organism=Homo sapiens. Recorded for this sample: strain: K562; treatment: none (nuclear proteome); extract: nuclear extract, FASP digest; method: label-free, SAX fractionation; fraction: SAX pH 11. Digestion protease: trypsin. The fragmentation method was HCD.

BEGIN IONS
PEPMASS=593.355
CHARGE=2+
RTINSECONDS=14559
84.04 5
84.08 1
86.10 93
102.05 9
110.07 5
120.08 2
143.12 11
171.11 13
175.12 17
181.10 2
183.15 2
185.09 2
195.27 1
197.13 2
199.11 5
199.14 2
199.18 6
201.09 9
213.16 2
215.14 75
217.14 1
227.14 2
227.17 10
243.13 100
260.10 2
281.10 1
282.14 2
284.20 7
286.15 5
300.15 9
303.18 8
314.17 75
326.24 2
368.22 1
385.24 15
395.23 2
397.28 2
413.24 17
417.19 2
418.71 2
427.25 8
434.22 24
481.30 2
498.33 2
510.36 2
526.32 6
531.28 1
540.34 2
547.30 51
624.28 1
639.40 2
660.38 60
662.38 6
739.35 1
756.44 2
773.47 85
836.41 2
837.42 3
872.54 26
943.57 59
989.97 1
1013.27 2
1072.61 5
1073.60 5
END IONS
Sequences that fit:
1. LEAVLLLMQR: confident, 99%
PTMs: none
Theoretical neutral mass: 1184.6951 Da
Cleavages seen: 9 of 9
Protein match: Midasin (MDN1, Q9NU22)
Location: 2174-2183
Taxon: Homo sapiens
Neutral mass: 1184.695 Da
Order not fixed by the main ion series: none
Annotation:
175.12,y1 +R
303.18,y2 +Q
434.22,y3 +M
547.30,y4 +L
660.38,y5 +L
773.47,y6 +L
872.54,y7 +V
943.57,y8 +A
1072.61,y9 +E
243.13,b2 +LE
314.17,b3 +A
413.24,b4 +V
526.32,b5 +L
639.40,b6 +L
286.15,y2-NH3
417.19,y3-NH3
756.44,y6-NH3
395.23,b4-H2O
215.14,a2
385.24,a4
498.33,a5
143.12,int(AV-CO)
171.11,int(AV)
199.18,int(LL-CO)
201.09,int(EA)
213.16,int(VL)
227.17,int(LL)
260.10,int(MQ)
282.14,int(EAV-H2O)
284.20,int(AVL)
300.15,int(EAV)
326.24,int(VLL)
397.28,int(AVLL)
84.04,Imm-E-H2O
86.10,Imm-L/I
102.05,Imm-E